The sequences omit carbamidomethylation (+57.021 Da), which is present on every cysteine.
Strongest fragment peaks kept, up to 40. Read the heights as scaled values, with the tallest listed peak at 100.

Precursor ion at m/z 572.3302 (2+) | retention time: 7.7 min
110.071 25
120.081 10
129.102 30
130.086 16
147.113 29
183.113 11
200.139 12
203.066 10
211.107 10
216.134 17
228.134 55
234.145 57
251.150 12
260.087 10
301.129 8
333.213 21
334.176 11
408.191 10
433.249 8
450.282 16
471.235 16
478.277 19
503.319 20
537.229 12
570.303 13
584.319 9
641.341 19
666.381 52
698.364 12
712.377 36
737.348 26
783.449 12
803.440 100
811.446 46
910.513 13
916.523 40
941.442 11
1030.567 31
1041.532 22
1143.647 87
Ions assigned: 147.113 y1; 234.145 y2; 333.213 y3; 503.319 y5; 666.381 y6; 803.440 y7; 916.523 y8; 1030.567 y9; 228.134 b2; 478.277 b4; 641.341 b5; 712.377 b6; 811.446 b7; 910.513 b8; 129.102 y1-H2O; 130.086 y1-NH3; 216.134 y2-H2O; 211.107 b2-NH3; 200.139 a2; 450.282 a4; 783.449 a7; 1143.647 p; 251.150 int. LH; 301.129 int. HY; 334.176 int. YAV; 471.235 int. HYAV; 110.071 H immonium
Shortlist:
* LNLHYAVVSK	99%
Mods: none
Observed mass: 1142.646 Da

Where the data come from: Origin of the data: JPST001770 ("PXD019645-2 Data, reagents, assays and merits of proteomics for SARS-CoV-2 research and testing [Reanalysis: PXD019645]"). Digestion enzyme: trypsin. Tandem mass spectra were obtained on Orbitrap Fusion Lumos.